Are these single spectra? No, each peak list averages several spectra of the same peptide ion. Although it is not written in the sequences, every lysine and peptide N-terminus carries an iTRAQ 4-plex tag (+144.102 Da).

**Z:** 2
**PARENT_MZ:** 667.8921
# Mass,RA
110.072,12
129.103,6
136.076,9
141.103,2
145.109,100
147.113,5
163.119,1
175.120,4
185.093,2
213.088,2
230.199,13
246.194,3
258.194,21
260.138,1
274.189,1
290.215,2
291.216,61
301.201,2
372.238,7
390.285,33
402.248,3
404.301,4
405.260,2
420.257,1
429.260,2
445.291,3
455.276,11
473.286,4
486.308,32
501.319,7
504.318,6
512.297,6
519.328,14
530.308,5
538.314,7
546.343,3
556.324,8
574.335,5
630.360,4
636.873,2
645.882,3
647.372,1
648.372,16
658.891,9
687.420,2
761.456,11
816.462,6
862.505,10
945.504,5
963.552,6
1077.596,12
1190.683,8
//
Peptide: INTTLEEVK
P(correct): 99%
Mods: only the fixed ones; Formula: C53[13C]6H103N13[15N]2O19; Matched intensity: 74%; Cleavages seen: 8 of 8; Order taken from the database: none
Peak annotations:
145.11 whole tag
230.20 a1+
258.19 b1+
274.19 y1-NH3+
291.22 y1+
372.24 b2+
390.29 y2+
445.29 a3+
455.28 b3-H2O+
473.29 b3+
501.32 y3-H2O+
519.33 y3+
546.34 a4+
556.32 b4-H2O+
574.34 b4+
630.36 y4-H2O+
648.37 y4+
658.89 parent-H2O++
687.42 b5+
761.46 y5+
816.46 b6+
862.51 y6+
945.50 b7+
963.55 y7+
1077.60 y8+

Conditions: Source organism: Plasmodium falciparum. Which fragmentation method? HCD.